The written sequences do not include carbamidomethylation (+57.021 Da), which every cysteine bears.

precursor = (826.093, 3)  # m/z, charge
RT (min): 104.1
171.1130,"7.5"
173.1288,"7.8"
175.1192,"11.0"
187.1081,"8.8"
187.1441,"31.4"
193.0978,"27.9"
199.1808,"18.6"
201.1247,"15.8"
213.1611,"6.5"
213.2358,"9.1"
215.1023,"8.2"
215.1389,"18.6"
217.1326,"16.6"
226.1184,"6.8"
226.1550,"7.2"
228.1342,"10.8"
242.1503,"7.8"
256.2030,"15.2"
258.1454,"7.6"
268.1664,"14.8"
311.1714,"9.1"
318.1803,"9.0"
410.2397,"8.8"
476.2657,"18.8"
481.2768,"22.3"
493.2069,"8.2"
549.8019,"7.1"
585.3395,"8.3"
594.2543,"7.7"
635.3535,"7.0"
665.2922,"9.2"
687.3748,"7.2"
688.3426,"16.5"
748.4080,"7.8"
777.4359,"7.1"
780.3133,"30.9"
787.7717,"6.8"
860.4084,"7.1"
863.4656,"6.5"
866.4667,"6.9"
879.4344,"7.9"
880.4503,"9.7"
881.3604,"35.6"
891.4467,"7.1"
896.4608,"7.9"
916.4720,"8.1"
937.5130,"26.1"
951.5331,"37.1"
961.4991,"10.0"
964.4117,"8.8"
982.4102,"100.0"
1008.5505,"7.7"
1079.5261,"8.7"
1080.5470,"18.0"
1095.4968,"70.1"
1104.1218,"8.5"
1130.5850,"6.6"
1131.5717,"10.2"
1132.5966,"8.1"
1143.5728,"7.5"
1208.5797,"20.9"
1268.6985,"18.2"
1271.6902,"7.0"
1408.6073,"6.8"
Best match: GLFPAVLNLASNALITTN[Deamidated]ATCGEK [highly likely]
Molecular formula: C108H178N28O36S; Order taken from the database: G1-L2, P4-V6, L7-A13, C21-K24
Matched peaks: 982.4102 y9 | 1095.4968 y10 | 881.3604 y8 | 780.3133 y7 | 1208.5797 y11 | 1268.6985 b13 | 268.1664 PAV internal | 665.2922 y6 | 318.1803 b3 | 964.4117 y9-H2O | 585.3395 b6 | 493.2069 y4 | 594.2543 y5 | 258.1454 y2-H2O | 171.1130 b2

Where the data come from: Organism(s): Homo sapiens. Cleavage enzyme: trypsin. Fragmentation was carried out by HCD.